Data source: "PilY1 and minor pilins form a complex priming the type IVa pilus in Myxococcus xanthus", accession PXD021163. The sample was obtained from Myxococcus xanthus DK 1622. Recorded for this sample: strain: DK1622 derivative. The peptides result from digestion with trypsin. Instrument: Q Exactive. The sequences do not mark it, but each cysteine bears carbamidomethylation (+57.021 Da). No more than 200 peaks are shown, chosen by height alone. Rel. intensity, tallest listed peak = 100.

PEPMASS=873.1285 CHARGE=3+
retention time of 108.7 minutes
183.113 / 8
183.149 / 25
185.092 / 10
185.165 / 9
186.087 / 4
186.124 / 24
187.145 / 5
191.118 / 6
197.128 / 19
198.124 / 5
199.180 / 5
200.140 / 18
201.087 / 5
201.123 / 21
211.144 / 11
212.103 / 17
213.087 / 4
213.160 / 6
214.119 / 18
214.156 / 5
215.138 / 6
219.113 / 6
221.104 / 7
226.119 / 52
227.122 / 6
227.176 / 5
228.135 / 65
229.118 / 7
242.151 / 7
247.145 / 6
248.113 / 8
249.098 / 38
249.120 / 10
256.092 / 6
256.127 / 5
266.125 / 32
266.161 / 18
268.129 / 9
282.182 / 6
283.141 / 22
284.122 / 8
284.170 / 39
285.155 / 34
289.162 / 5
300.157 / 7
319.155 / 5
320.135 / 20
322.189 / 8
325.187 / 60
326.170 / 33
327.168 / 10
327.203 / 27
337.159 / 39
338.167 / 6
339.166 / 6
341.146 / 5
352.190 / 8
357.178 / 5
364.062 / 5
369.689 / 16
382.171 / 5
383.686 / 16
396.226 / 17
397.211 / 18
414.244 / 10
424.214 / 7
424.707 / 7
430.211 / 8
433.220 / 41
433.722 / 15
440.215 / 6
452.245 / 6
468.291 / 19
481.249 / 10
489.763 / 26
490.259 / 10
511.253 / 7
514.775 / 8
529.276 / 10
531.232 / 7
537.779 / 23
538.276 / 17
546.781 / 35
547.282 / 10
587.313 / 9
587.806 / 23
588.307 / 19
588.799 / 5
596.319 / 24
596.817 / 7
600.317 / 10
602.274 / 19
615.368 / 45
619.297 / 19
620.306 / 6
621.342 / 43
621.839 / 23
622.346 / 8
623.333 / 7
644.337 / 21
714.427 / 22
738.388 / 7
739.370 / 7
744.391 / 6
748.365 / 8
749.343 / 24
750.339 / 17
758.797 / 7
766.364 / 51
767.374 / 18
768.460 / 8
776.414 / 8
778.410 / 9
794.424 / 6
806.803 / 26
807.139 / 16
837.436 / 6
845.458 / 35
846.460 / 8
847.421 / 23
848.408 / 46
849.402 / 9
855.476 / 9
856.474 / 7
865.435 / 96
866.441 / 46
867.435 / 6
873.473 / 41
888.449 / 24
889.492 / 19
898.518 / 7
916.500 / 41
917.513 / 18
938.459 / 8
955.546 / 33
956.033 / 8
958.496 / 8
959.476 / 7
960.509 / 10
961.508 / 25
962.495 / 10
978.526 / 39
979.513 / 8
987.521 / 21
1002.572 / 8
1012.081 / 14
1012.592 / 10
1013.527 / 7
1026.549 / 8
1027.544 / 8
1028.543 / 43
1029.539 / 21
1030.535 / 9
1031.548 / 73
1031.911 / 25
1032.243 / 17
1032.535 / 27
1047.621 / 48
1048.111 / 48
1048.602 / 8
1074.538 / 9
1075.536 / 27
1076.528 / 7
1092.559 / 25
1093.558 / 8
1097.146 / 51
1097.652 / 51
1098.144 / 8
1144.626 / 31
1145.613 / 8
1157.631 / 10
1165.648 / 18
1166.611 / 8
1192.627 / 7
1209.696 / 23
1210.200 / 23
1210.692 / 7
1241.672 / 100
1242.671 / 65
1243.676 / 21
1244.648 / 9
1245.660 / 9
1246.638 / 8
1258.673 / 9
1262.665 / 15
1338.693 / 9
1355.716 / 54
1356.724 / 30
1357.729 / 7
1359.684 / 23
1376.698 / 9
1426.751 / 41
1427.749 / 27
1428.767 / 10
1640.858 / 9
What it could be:
#1 QHAPNAFVINVANPLDAMVFALHK (0.99)
Modifications: none; Mass error: +0.1 ppm; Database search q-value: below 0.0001; Species: Myxococcus xanthus
What each peak is:
183.149  int PL-CO
185.165  int VI-CO
186.087  int NA
186.124  int NV-CO
191.118  int AF-CO
200.140  int IN-CO
201.123  int LD-CO
211.144  int PL
212.103  int PN
213.160  int VI
214.119  int NV
219.113  int AF
228.135  int IN
229.118  int LD
247.145  int FV
248.113  b2-H2O+
249.098  b2-NH3+
266.125  b2+
266.161  y2-H2O+
283.141  int APN
284.170  y2+
285.155  int NVA
300.157  int LDA
319.155  b3-H2O+
320.135  b3-NH3+
322.189  int ALH
325.187  int NPL
326.170  int PLD
327.203  int VIN
337.159  b3+
383.686  b7++
396.226  int ANPL
397.211  int PLDA
424.214  b8-H2O++
424.707  b8-NH3++
430.211  int PNAF
433.220  b8++
433.722  b8++ M+1
440.215  int NPLD
468.291  y4+
481.249  b9-NH3++
489.763  b9++
529.276  int PNAFV
531.232  b5-NH3+
537.779  b10-H2O++
538.276  b10-H2O++ M+1
546.781  b10++
547.282  b10++ M+1
587.313  b11-H2O++
587.806  b11-NH3++
588.307  b11-NH3++ M+1
596.319  b11++
596.817  b11++ M+1
602.274  b6-NH3+
615.368  y5+
619.297  b6+
620.306  b6+ M+1
621.342  y11++
621.839  y11++ M+1
622.346  y11++ M+2
623.333  b12-NH3++
714.427  y6+
748.365  b7-H2O+
749.343  b7-NH3+
750.339  b7-NH3+ M+1
766.364  b7+
767.374  b7+ M+1
837.436  a8+
845.458  y7+
846.460  y7+ M+1
847.421  b8-H2O+
848.408  b8-NH3+
865.435  b8+
866.441  b8+ M+1
916.500  y8+
960.509  b9-H2O+
961.508  b9-NH3+
978.526  b9+
1013.527  y9-H2O+
1026.549  y19-H2O++
1031.548  y9+
1074.538  b10-H2O+
1075.536  b20++
1092.559  b10+
1093.558  b10+ M+1
1144.626  y10+
1241.672  y11+
1242.671  y11+ M+1
1243.676  y11+ M+2
1244.648  b12-H2O+
1245.660  b12-NH3+
1262.665  b12+
1338.693  y12-NH3+
1355.716  y12+
1356.724  y12+ M+1
1357.729  y12+ M+2
1359.684  b13-NH3+
1376.698  b13+
1426.751  y13+
1427.749  y13+ M+1